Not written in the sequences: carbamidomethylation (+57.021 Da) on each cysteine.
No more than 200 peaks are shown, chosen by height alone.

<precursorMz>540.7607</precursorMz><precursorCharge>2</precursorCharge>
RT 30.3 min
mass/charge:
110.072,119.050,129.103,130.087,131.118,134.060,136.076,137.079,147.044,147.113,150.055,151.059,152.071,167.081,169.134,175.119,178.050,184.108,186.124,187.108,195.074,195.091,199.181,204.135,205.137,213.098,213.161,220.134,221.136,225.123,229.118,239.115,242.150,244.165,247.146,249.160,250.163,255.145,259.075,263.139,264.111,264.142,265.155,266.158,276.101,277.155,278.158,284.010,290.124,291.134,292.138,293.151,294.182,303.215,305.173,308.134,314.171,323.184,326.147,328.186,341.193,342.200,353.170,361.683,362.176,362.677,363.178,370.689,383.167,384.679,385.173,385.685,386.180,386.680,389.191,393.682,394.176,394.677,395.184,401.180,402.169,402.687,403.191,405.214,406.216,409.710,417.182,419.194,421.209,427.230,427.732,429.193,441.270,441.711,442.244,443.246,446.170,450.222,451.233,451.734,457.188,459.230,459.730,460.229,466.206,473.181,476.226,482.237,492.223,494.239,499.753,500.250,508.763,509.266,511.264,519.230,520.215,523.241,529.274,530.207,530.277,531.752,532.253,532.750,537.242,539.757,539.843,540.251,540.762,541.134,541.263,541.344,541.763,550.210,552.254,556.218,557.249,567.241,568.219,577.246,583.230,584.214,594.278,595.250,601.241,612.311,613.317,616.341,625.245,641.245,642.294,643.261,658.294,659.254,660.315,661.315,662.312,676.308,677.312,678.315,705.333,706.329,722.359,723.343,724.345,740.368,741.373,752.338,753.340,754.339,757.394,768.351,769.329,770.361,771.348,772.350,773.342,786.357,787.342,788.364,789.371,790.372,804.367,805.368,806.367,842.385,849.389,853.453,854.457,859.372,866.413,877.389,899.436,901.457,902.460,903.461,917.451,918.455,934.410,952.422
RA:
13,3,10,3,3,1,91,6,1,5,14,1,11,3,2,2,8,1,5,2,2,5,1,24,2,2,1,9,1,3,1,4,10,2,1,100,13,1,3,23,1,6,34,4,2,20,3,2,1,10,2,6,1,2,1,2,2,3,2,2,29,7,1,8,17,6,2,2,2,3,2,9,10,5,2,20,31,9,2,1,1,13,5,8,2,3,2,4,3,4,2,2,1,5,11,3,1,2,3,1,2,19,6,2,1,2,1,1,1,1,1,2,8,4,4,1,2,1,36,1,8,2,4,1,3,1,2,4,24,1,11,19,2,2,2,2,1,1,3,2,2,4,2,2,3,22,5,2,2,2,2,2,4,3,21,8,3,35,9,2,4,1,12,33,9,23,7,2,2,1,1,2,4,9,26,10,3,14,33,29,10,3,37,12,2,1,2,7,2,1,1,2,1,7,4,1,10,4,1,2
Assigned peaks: 147.113 y1+; 204.135 y2+; 341.193 y3+; 442.244 y4+; 529.274 y5+; 676.308 y6+; 804.367 y7+; 402.687 y7++; 917.451 y8+; 459.230 y8++; 277.155 b2+; 405.214 b3+; 552.254 b4+; 877.389 b7+; 934.410 b8+; 129.103 y1-H2O+; 130.087 y1-NH3+; 186.124 y2-H2O+; 187.108 y2-NH3+; 323.184 y3-H2O+; 511.264 y5-H2O+; 612.311 y6-CH4SO+; 658.294 y6-H2O+; 740.368 y7-CH4SO+; 786.357 y7-H2O+; 787.342 y7-NH3+; 370.689 y7-CH4SO++; 393.682 y7-H2O++; 394.176 y7-NH3++; 853.453 y8-CH4SO+; 899.436 y8-H2O+; 427.230 y8-CH4SO++; 450.222 y8-H2O++; 859.372 b7-H2O+; 249.160 a2+; 849.389 a7+; 508.763 precursor-CH4SO++; 531.752 precursor-H2O++; 532.253 precursor-NH3++; 540.762 precursor++; 239.115 internal TH; 242.150 internal LQ; 276.101 internal QM(+15.99); 308.134 internal STH-H2O; 326.147 internal STH; 383.167 internal STHG; 473.181 internal M(+15.99)STH; 110.072 immonium H; 136.076 immonium Y; 137.079 immonium Y isotope; 205.137 y2+ isotope; 250.163 a2+ isotope; 278.158 b2+ isotope; 342.200 y3+ isotope; 394.677 y7-NH3++ isotope; 403.191 y7++ isotope; 406.216 b3+ isotope; 427.732 y8-CH4SO++ isotope; 443.246 y4+ isotope; 459.730 y8++ isotope; 460.229 y8++ 2nd isotope; 509.266 precursor-CH4SO++ isotope; 530.277 y5+ isotope; 532.750 precursor-NH3++ isotope; 541.263 precursor++ isotope; 541.763 precursor++ 2nd isotope; 613.317 y6-CH4SO+ isotope; 677.312 y6+ isotope; 678.315 y6+ 2nd isotope; 741.373 y7-CH4SO+ isotope; 805.368 y7+ isotope; 806.367 y7+ 2nd isotope; 854.457 y8-CH4SO+ isotope; 918.455 y8+ isotope
Sequences that fit:
* YLQM(+15.99)STHGK	secure, 99%
Mass error: -0.1 ppm
Explained intensity: 60%
Backbone bonds with an ion: 8 of 8
Species: Homo sapiens
Precursor neutral mass: 1079.507 Da
Residues the ladder does not order: none

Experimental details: Species of origin: Homo sapiens. Fragmentation mode: HCD.